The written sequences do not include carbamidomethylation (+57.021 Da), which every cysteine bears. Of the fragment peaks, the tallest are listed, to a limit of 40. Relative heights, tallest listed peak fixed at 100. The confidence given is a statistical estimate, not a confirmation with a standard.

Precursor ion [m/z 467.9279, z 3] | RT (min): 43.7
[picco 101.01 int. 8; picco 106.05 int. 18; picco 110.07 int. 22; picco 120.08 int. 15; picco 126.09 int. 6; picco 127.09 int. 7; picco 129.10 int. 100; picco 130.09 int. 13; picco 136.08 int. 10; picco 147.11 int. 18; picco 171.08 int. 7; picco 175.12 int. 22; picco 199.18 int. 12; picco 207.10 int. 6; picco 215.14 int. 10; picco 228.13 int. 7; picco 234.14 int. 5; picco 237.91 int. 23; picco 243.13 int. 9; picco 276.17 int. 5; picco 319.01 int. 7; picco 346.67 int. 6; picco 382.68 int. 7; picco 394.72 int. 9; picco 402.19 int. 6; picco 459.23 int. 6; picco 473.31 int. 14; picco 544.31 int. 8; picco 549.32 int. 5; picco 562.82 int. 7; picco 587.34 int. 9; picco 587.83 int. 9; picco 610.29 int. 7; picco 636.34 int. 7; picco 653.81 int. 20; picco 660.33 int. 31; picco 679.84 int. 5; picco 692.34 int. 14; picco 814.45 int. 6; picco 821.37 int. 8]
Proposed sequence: INSPNSKVNTLSK
Confidence in the match: 0.80
Interpreted peaks: 129.10 -> y(1)-H2O; 147.11 -> y(1); 130.09 -> y(1)-NH3; 587.83 -> y(11)^2; 544.31 -> y(10)^2; 228.13 -> b(2); 636.34 -> y(12)-NH3^2; 234.14 -> y(2)

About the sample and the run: The study's record names Homo sapiens and Mus musculus. Protease: trypsin. Acquired on Q Exactive.